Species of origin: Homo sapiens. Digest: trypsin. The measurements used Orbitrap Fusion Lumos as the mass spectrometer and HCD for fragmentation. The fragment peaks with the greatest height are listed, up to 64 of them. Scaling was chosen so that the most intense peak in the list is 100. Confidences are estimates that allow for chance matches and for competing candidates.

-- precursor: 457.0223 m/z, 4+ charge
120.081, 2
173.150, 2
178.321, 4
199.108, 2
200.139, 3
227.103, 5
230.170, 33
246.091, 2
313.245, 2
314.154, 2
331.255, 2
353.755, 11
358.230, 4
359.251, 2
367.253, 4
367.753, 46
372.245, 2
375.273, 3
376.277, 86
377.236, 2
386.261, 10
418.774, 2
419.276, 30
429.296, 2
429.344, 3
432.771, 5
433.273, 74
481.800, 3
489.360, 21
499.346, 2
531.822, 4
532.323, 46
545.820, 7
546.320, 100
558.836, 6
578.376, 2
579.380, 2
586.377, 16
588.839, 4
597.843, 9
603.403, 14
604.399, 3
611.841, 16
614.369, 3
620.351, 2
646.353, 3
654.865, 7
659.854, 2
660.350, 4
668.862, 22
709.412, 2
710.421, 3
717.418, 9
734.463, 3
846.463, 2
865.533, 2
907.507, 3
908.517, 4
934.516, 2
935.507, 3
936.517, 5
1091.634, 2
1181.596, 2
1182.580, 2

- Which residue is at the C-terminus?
  The residue is lysine (K).

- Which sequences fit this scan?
  #1 (tmt)-FK(tmt)MPEMNIK(tmt) - 0.99

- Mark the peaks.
  F immonium at 120.081, internal-PE-CO at 199.108, internal-PE at 227.103, cleaved tag at 230.170, internal-MN at 246.091, y1-NH3 at 359.251, b2^2 at 367.753, y1 at 376.277, b1 at 377.236, b3^2 at 433.273, b4^2 at 481.800, y2 at 489.360, b5^2 at 546.320, y3-NH3 at 586.377, y3 at 603.403, b6^2 at 611.841, b7-H2O^2 at 659.854, b7-NH3^2 at 660.350, b7^2 at 668.862, y4-NH3 at 717.418, y5-NH3 at 846.463, b3 at 865.533, b5 at 1091.634

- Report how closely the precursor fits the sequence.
  Theoretical m/z = 457.0225, thus error = -0.5 ppm.

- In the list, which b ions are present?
  b1, b2, b3, b4, b5, b6 and b7.

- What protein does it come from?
  Neuroblast differentiation-associated protein AHNAK (AHNAK, Q09666), residues 806 to 814.